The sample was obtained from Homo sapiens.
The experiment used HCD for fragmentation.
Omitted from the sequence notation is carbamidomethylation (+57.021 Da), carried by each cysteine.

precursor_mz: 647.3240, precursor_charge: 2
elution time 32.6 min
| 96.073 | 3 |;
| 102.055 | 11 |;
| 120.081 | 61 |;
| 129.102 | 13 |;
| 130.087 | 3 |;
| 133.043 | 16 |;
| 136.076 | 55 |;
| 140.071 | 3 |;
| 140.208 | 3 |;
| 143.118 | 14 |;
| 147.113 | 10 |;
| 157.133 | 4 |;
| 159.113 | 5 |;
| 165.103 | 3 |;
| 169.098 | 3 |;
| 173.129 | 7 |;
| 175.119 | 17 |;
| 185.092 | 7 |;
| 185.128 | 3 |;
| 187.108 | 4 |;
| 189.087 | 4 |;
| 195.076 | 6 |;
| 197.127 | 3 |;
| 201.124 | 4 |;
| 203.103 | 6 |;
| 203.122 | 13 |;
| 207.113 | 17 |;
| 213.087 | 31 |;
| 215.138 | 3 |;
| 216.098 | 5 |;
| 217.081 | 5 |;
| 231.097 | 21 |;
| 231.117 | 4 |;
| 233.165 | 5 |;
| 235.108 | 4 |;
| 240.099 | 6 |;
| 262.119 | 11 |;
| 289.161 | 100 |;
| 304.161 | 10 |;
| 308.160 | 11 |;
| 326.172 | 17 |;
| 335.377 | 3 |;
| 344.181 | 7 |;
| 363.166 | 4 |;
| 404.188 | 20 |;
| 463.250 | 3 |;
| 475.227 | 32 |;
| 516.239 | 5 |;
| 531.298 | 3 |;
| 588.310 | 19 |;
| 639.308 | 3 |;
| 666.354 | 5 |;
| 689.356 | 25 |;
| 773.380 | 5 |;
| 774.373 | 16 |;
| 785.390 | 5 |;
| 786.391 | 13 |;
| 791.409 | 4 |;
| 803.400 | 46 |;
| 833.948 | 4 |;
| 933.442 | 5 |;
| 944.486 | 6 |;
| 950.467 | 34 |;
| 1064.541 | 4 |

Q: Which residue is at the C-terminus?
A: R (arginine).

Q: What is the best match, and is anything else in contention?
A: ETLFNTLAN(+0.98)NR
Estimated confidence: 95%
Lower-ranked matches: -

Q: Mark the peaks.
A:
* 289.161 = y2
* 120.081 = F immonium
* 803.400 = y7
* 950.467 = y8
* 475.227 = y4
* 213.087 = b2-H2O
* 689.356 = y6
* 231.097 = b2
* 404.188 = y3
* 588.310 = y5
* 175.119 = y1
* 326.172 = b3-H2O
* 102.055 = a1
* 262.119 = int. FN
* 344.181 = b3
* 203.103 = a2
* 216.098 = int. NT
* 933.442 = y8-NH3
* 785.390 = y7-H2O
* 157.133 = int. LA-CO
* 363.166 = int. FNT
* 197.127 = int. TL-H2O
* 185.128 = int. LA
* 215.138 = int. TL

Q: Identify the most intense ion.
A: You are looking at y2 at m/z 289.161, which corresponds to the last 2 residues (NR), charge 1+.

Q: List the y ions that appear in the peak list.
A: y1, y2, y3, y4, y5, y6, y7 and y8.

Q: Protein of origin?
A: Nuclear pore complex protein Nup214 (NUP214, P35658), residues 855 to 865.